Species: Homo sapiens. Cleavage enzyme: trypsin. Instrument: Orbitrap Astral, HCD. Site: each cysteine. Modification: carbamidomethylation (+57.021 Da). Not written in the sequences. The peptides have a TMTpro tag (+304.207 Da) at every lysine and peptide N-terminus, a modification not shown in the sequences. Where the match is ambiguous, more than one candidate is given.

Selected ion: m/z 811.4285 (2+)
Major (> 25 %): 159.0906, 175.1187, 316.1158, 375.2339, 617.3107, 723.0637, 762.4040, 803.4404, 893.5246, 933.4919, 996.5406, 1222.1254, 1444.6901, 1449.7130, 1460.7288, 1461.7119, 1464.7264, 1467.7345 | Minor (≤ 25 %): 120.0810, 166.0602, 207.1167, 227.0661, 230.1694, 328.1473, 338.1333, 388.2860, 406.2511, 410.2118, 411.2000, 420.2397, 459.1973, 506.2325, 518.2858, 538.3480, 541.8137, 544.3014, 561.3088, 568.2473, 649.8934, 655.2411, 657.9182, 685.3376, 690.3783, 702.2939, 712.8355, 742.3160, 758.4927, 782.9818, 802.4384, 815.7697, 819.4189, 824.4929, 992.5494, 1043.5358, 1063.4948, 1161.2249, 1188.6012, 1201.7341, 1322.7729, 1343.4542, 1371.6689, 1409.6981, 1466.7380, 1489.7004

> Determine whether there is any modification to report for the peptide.
None.

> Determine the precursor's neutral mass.
In daltons, 1620.842, from (m/z − 1.00728) × 2.

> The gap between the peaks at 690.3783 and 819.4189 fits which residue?
It works out to 129.0406, which fits glutamate (E) (residue mass 129.0426).

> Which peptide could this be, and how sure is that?
EQQEWLESLR
Match confidence: confident, 98%
Other possibilities: none

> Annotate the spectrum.
175.12	y1
375.23	y3
803.44	y6
1188.60	y9
690.38	b3
819.42	b4
544.30	b2-18
159.09	imm W

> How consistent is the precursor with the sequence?
We calculate m/z 811.4289, so the error is -0.5 ppm.

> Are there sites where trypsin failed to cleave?
Count: 0.

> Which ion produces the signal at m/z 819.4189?
Ion b4 is the peak at m/z 819.4189: the first 4 residues (EQQE), charge 1+.